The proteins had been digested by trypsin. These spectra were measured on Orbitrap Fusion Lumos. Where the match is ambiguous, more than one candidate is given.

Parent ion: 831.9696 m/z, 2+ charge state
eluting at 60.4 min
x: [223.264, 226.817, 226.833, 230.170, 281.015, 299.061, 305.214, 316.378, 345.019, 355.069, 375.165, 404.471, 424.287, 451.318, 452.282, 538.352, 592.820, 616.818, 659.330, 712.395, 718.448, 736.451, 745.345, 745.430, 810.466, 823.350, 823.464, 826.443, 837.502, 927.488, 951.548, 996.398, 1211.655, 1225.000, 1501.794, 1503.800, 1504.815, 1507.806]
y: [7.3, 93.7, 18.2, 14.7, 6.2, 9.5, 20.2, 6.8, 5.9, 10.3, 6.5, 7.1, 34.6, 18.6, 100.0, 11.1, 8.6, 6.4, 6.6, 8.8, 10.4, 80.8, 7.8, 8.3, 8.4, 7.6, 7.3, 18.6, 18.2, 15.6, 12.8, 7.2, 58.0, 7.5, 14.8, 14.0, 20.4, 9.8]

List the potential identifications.
- [TMTpro]-FPYNTPTSK[TMTpro] | 0.99

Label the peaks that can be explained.
b1 = 452.282 | y4 = 736.451 | y8 = 1211.655 | a1 = 424.287 | whole tag = 305.214 | b4 = 826.443 | y1 = 451.318 | y5 = 837.502 | b5 = 927.488 | y6 = 951.548 | y2 = 538.352 | y4-H2O = 718.448 | b3 = 712.395 | parent-NH3^2 = 823.464 | int. PYN = 375.165